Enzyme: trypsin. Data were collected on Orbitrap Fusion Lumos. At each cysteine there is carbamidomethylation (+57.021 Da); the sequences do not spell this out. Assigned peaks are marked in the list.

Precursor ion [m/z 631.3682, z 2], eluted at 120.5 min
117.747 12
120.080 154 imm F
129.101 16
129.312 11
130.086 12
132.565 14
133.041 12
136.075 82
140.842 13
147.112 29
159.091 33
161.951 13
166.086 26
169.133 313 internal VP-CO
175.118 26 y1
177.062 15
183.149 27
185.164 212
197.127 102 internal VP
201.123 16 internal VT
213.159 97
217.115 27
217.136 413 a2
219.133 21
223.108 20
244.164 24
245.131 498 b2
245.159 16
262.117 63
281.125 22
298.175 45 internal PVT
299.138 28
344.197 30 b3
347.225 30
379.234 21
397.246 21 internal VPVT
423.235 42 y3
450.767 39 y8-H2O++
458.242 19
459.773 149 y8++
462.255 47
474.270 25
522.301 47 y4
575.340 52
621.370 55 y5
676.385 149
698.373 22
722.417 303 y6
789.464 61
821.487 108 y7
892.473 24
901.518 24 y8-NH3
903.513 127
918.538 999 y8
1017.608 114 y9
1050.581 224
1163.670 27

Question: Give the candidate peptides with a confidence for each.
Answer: LMVPVTVVFTR (99%)
Apparently also in the isolation window: VLFNITLDSIK, charge 2, m/z 631.87; its peaks: y1 at 147.112, b2 at 213.159, y3 at 347.225, y4 at 462.255, b4 at 474.270, y5 at 575.340, y6 at 676.385, y7 at 789.464, y8 at 903.513, y9 at 1050.581, y10 at 1163.670